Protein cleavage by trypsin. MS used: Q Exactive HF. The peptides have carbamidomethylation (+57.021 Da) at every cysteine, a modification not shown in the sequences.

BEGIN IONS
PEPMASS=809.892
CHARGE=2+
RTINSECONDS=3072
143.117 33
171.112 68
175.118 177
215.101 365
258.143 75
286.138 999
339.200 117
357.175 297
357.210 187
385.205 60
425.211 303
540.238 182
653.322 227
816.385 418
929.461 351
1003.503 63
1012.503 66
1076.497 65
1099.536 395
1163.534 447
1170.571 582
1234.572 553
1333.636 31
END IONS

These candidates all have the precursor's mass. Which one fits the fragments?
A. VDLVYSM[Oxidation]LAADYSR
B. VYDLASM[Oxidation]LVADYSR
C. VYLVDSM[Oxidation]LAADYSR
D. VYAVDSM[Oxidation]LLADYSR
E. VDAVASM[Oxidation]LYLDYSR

E, peptide VDAVASM[Oxidation]LYLDYSR.

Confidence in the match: confident
Peak assignments:
* 143.117 = int. AV-CO
* 171.112 = int. AV
* 175.118 = y1
* 215.101 = b2
* 258.143 = a3
* 286.138 = b3
* 357.175 = int. DAVA
* 357.210 = a4
* 385.205 = b4
* 425.211 = y3
* 540.238 = y4
* 653.322 = y5
* 816.385 = y6
* 929.461 = y7
* 1012.503 = y8-CH4SO
* 1076.497 = y8
* 1099.536 = y9-CH4SO
* 1163.534 = y9
* 1170.571 = y10-CH4SO
* 1234.572 = y10
* 1333.636 = y11